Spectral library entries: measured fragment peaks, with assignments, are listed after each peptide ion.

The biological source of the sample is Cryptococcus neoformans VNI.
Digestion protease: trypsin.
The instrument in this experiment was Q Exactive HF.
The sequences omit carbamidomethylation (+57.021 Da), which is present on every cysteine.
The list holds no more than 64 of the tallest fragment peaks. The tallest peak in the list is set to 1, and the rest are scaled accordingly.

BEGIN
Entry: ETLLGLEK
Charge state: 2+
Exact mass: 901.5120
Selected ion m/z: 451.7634
60.045, int 0.02; 70.066, int 0.13; 72.081, int 0.27; 74.061, int 0.02 T immonium; 84.045, int 0.02 E-H2O immonium;
84.081, int 0.03 K-NH3 immonium; 86.097, int 1.00 L/I immonium; 102.055, int 0.05 a1; 104.053, int 0.02; 110.071, int 0.03;
120.081, int 0.06; 129.102, int 0.08 y1-H2O; 130.086, int 0.03 y1-NH3; 136.076, int 0.03; 140.071, int 0.04;
143.118, int 0.02 LG-CO internal; 147.113, int 0.09 y1; 157.133, int 0.03; 169.133, int 0.10; 171.113, int 0.02 LG internal;
175.119, int 0.04; 183.149, int 0.02; 185.092, int 0.06; 185.128, int 0.03; 185.165, int 0.11;
187.144, int 0.04 TL-CO internal; 197.129, int 0.02 TL-H2O internal; 199.180, int 0.03 LL-CO internal; 201.123, int 0.05; 203.102, int 0.04 a2;
213.087, int 0.07 b2-H2O; 213.160, int 0.04; 215.139, int 0.02 TL internal; 217.137, int 0.09; 217.155, int 0.05;
227.175, int 0.02 LL internal; 231.098, int 0.04 b2; 235.108, int 0.03; 240.134, int 0.02; 245.131, int 0.02;
258.144, int 0.04 y2-H2O; 276.155, int 0.06 y2; 280.164, int 0.04; 284.196, int 0.02 LLG internal; 308.160, int 0.08;
310.176, int 0.02; 316.165, int 0.05; 326.170, int 0.08 b3-H2O; 336.717, int 0.02 y6 2+; 348.191, int 0.02;
349.713, int 0.04; 389.239, int 0.03 y3; 411.259, int 0.03; 439.254, int 0.02 b4-H2O; 446.260, int 0.49 y4;
479.253, int 0.02; 488.283, int 0.02; 496.276, int 0.03 b5-H2O; 516.241, int 0.04; 559.344, int 0.18 y5;
571.314, int 0.03; 657.360, int 0.05; 672.428, int 0.07 y6; 788.399, int 0.02
END
ID confidence: 99%

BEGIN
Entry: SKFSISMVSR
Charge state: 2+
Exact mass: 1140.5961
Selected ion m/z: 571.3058
56.050, int 0.03; 60.045, int 0.04 a1; 70.066, int 0.13; 72.081, int 0.15 V immonium; 74.061, int 0.10;
84.045, int 0.04; 84.081, int 0.12 K-NH3 immonium; 86.097, int 0.33 L/I immonium; 87.055, int 0.02; 88.040, int 0.03;
101.071, int 0.04; 102.055, int 0.03; 104.053, int 0.04 M immonium; 120.081, int 0.08 F immonium; 129.102, int 1.00;
130.086, int 0.04; 136.076, int 0.08; 143.118, int 0.03; 147.112, int 0.05; 157.097, int 0.02;
159.076, int 0.03; 171.112, int 0.05; 173.128, int 0.03 SI-CO internal; 175.107, int 0.05; 175.118, int 0.11 y1;
185.128, int 0.02; 185.164, int 0.04; 186.123, int 0.03; 187.107, int 0.04 VS internal; 189.086, int 0.04;
198.123, int 0.12 b2-H2O; 199.107, int 0.04 b2-NH3; 201.122, int 0.03 SI internal; 203.102, int 0.04; 213.440, int 0.23;
213.452, int 0.03; 214.118, int 0.03; 215.138, int 0.04; 216.134, int 0.65 b2; 217.081, int 0.07;
230.113, int 0.04; 231.148, int 0.04; 243.133, int 0.03; 244.107, int 0.03; 244.165, int 0.02;
262.150, int 0.03 y2; 304.164, int 0.04; 328.165, int 0.02; 345.192, int 0.10 b3-H2O; 361.218, int 0.04 y3;
363.202, int 0.19 b3; 380.143, int 0.03; 391.197, int 0.03 b7 2+; 450.232, int 0.05 b4; 492.257, int 0.05 y4;
527.786, int 0.04 y9 2+; 545.306, int 0.04 b5-H2O; 562.298, int 0.04 parent-H2O 2+; 563.317, int 0.03 b5; 576.307, int 0.06;
579.291, int 0.23 y5; 692.376, int 0.07 y6; 779.406, int 0.15 y7; 926.478, int 0.08 y8
END
ID confidence: 99%

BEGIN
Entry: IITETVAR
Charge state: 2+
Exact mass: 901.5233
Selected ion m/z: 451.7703
53.839, int 0.02; 58.407, int 0.02; 63.220, int 0.03; 67.392, int 0.02; 70.066, int 0.08;
72.860, int 0.03; 78.313, int 0.02; 81.568, int 0.02; 82.512, int 0.03; 86.097, int 1.00 L/I immonium;
88.662, int 0.02; 92.665, int 0.02; 97.903, int 0.02; 105.840, int 0.02; 112.088, int 0.03 R-NH3 immonium;
116.071, int 0.03; 177.540, int 0.02; 199.181, int 0.89 a2; 199.191, int 0.05; 227.175, int 0.29 b2;
385.702, int 0.02; 446.272, int 0.10 y4; 517.274, int 0.04; 575.316, int 0.05 y5; 675.342, int 0.20;
676.362, int 0.51 y6; 714.118, int 0.05; 714.198, int 0.06; 789.441, int 0.04 y7
END
ID confidence: 98%

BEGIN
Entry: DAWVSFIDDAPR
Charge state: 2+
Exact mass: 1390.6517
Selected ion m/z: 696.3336
70.066, int 0.03 P immonium; 72.081, int 0.08 V immonium; 74.061, int 0.02; 86.097, int 0.15 L/I immonium; 87.056, int 0.02;
88.040, int 0.02 a1; 120.081, int 0.03 F immonium; 129.102, int 0.06; 130.065, int 0.02; 136.076, int 0.02;
143.081, int 0.04; 147.113, int 0.06; 159.076, int 0.05 a2; 159.091, int 1.00 W immonium; 171.076, int 0.05;
173.092, int 0.02; 185.164, int 0.03; 187.071, int 0.08 b2; 187.086, int 0.12; 187.107, int 0.02 VS internal;
188.103, int 0.18; 198.087, int 0.04; 199.180, int 0.02; 212.576, int 0.15; 213.159, int 0.02;
216.098, int 0.35; 229.118, int 0.02 ID internal; 241.131, int 0.03; 256.093, int 0.02; 258.124, int 0.02 AW internal;
258.160, int 0.13 WV-CO internal; 261.155, int 0.13; 269.124, int 0.06; 272.171, int 0.10 y2; 286.155, int 0.06 WV internal;
287.134, int 0.06; 328.129, int 0.06; 343.160, int 0.02; 343.208, int 0.11 y3; 355.139, int 0.04 b3-H2O;
355.161, int 0.02; 370.171, int 0.04; 373.150, int 0.77 b3; 374.239, int 0.05; 388.182, int 0.04;
403.161, int 0.03; 444.224, int 0.03 a4; 458.235, int 0.08 y4; 472.218, int 0.14 b4; 487.323, int 0.05;
499.213, int 0.04; 541.239, int 0.03 b5-H2O; 559.251, int 0.04 b5; 573.262, int 0.11 y5; 589.241, int 0.03;
615.380, int 0.04; 686.345, int 0.13 y6; 687.875, int 0.02; 688.308, int 0.02 b6-H2O; 762.450, int 0.05;
833.413, int 0.06 y7; 875.533, int 0.02; 920.446, int 0.11 y8; 1019.514, int 0.02 y9
END
ID confidence: 99%

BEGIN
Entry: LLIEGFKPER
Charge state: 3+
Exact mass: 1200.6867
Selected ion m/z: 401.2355
70.066, int 0.03 P immonium; 72.081, int 0.08; 84.081, int 0.03 K-NH3 immonium; 86.097, int 1.00 L/I immonium; 98.097, int 0.01;
102.055, int 0.01 E immonium; 120.081, int 0.05 F immonium; 129.102, int 0.11; 130.086, int 0.01; 136.075, int 0.03;
143.118, int 0.30; 147.113, int 0.02; 173.128, int 0.01; 175.119, int 0.07 y1; 185.128, int 0.01;
185.164, int 0.03; 191.117, int 0.02; 199.180, int 0.43 a2; 201.123, int 0.01; 212.139, int 0.01;
213.123, int 0.05; 213.159, int 0.04; 213.388, int 0.02; 213.402, int 0.02; 215.139, int 0.07 IE-CO internal;
227.175, int 0.14 b2; 230.150, int 0.03; 239.094, int 0.02; 240.134, int 0.03; 243.133, int 0.06 IE internal;
251.102, int 0.01; 258.144, int 0.04; 276.170, int 0.01 FK internal; 294.180, int 0.01; 295.102, int 0.04;
300.155, int 0.02 IEG internal; 353.217, int 0.01; 359.239, int 0.02; 367.202, int 0.08 y6 2+; 419.227, int 0.01;
422.718, int 0.05 y7-H2O 2+; 430.276, int 0.08; 431.723, int 0.09 y7 2+; 488.265, int 0.23 y8 2+; 529.307, int 0.03 y4;
543.360, int 0.11; 544.807, int 0.12 y9 2+; 630.391, int 0.10; 640.376, int 0.01; 703.351, int 0.02;
733.397, int 0.06 y6; 862.441, int 0.01 y7
END
ID confidence: 99%